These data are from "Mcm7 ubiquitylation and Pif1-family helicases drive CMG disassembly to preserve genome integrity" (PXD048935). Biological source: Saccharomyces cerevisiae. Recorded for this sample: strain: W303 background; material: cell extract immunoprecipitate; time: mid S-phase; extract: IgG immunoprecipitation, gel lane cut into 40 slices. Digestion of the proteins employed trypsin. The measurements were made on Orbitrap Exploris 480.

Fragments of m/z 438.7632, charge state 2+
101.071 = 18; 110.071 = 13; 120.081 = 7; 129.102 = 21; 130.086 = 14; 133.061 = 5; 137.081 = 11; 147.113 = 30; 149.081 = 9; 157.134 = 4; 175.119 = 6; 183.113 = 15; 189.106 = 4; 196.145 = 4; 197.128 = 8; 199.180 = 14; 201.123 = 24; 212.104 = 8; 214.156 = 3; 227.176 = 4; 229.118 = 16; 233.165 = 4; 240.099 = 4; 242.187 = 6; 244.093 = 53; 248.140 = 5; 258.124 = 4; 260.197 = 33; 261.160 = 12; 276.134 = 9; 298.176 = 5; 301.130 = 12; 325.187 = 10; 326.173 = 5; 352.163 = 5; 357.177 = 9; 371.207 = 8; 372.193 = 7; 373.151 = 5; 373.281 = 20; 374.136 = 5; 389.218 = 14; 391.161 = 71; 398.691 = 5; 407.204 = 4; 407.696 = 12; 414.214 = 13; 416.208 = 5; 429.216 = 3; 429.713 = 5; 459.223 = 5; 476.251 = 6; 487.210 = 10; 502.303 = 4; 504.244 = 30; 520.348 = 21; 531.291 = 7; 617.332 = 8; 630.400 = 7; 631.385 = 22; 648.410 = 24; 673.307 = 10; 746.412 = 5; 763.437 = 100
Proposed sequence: IDQFLLK [almost certain]
PTMs: none; Formula: C42H69N9O11; Monoisotopic mass: 875.5117 Da; Precursor error: +0.2 ppm; Explained intensity: 71%; Bond coverage: 6 of 6; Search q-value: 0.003; Protein: Elongation factor 2 (EFT1, P32324); Residues: 459-465; Taxon: Saccharomyces cerevisiae; Neutral mass: 875.512 Da; Order not fixed by the main ion series: none
Identified fragments:
147.113,y1
260.197,y2
373.281,y3
520.348,y4
648.410,y5
763.437,y6
229.118,b2
357.177,b3
504.244,b4
617.332,b5
129.102,y1-H2O
130.086,y1-NH3
242.187,y2-H2O
631.385,y5-NH3
746.412,y6-NH3
201.123,a2
476.251,a4
199.180,int LL-CO
227.176,int LL
233.165,int FL-CO
244.093,int DQ
248.140,int QF-CO
261.160,int FL
276.134,int QF
389.218,int QFL
391.161,int DQF
502.303,int QFLL
101.071,Imm-Q
120.081,Imm-F